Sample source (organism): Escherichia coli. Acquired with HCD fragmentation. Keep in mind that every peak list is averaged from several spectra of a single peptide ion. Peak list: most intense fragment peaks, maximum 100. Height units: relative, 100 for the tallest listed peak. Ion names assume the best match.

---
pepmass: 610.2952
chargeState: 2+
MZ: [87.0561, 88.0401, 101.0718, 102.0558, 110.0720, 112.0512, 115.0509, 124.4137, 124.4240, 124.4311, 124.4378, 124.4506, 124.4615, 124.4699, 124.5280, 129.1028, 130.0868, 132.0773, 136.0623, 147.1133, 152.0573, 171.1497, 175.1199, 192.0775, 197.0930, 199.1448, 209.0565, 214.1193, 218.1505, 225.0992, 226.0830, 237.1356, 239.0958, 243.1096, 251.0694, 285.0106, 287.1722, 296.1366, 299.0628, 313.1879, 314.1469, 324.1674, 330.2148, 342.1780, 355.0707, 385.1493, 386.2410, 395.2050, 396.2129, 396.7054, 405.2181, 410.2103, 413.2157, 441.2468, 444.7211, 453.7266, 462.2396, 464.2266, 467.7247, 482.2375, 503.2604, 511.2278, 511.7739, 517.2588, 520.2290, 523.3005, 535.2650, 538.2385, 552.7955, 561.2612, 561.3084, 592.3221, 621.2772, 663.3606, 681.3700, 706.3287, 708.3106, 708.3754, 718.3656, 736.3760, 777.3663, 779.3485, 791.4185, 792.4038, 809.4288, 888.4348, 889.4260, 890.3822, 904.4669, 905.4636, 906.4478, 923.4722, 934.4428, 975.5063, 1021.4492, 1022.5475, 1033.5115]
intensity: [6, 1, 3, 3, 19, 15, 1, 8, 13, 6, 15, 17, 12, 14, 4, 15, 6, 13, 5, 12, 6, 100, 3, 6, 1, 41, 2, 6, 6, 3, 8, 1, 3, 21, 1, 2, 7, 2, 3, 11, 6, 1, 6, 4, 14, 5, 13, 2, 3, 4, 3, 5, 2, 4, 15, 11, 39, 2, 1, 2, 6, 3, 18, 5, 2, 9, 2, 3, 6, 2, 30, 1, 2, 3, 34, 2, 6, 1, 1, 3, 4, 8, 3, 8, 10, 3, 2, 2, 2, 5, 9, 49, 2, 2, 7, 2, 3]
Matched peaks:
y1 +K: 147.1133
y2 +A: 218.1505
y3 +S[+79.9663]: 385.1493
y5 +HV: 621.2772
y6 +S: 708.3106
y7 +A: 779.3485
y9 +NQ: 1021.4492
y9^2: 511.2278
b2 +VV: 199.1448
b3 +N: 313.1879
b4 +Q: 441.2468
b7 +ASH: 736.3760
y1-18: 129.1028
y1-17: 130.0868
y3-98: 287.1722
y4-98: 386.2410
y5-98: 523.3005
y7-98: 681.3700
y8-98: 809.4288
y8-17: 890.3822
y8-98^2: 405.2181
y9-98: 923.4722
y9-98^2: 462.2396
y10-98: 1022.5475
y10-98^2: 511.7739
b7-18: 718.3656
b9-98: 904.4669
b10-98: 975.5063
a2: 171.1497
a7: 708.3754
precursor-98^2: 561.3084
VN internal: 214.1193
SH internal: 225.0992
HV internal: 237.1356
NQ internal: 243.1096
ASH internal: 296.1366
NQA internal: 314.1469
SHV internal: 324.1674
VNQ internal: 342.1780
ASHV internal: 395.2050
VNQA internal: 413.2157
Imm-N: 87.0561
Imm-Q: 101.0718
Imm-H: 110.0720
Putative peptide: VVNQASHVS[+79.9663]AK
P(correct): 0.99
Modifications: phosphorylation on S9
Theoretical neutral mass: 1218.5758 Da
Intensity explained: 64%
Cleavages seen: 9 of 10
From protein: Lactose operon repressor (lacI, P03023)
Organism: Escherichia coli
Order not shown by the fragments: none